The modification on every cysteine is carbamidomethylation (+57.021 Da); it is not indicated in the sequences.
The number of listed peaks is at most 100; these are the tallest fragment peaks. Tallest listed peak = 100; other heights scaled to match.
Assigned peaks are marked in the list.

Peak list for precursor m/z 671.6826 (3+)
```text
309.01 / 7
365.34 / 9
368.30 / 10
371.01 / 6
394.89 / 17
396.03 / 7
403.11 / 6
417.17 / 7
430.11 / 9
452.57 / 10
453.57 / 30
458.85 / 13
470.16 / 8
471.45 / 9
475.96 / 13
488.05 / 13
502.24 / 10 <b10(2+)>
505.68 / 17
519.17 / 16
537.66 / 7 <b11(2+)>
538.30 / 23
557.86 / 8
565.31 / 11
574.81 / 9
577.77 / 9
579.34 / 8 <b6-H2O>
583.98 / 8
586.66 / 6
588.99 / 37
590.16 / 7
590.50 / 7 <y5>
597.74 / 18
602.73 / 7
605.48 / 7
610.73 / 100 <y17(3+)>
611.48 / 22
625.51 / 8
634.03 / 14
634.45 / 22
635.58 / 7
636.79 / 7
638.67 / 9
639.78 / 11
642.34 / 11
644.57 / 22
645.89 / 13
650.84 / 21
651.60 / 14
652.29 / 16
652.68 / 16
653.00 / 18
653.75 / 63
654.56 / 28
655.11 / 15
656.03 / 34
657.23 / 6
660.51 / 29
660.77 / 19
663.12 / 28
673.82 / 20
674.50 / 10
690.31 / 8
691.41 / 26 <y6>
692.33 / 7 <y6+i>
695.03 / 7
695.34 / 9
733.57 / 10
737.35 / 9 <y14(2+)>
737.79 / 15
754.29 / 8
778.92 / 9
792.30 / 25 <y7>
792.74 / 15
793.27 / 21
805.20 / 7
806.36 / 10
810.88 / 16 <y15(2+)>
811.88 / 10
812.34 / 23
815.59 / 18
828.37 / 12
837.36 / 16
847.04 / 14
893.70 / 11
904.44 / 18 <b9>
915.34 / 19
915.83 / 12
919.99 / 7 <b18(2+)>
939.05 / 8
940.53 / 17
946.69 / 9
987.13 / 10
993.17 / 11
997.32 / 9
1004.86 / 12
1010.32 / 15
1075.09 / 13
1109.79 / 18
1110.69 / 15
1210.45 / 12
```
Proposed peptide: LAHAM[Oxidation]GAHVVAFTTSEAKR (99%)
Mods: oxidation on M5
Chemical formula: C87H141N27O26S
Calculated mass: 2012.0262 Da
Mass error: -0.1 ppm
Matched intensity: 16%
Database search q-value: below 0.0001
Protein match: Aldehyde reductase YahK (yahK, P75691)
Residues: 193-211
Protein's organism: Escherichia coli

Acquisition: The sample was taken from Escherichia coli. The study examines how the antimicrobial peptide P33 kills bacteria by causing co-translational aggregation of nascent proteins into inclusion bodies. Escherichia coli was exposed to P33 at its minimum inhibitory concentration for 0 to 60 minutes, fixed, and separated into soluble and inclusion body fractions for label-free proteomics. Recorded for this sample: material: cells. Protease for the digest: trypsin. The peptides were measured on LTQ Orbitrap Elite. Fragments were measured at unit resolution, so match them within 0.5 m/z.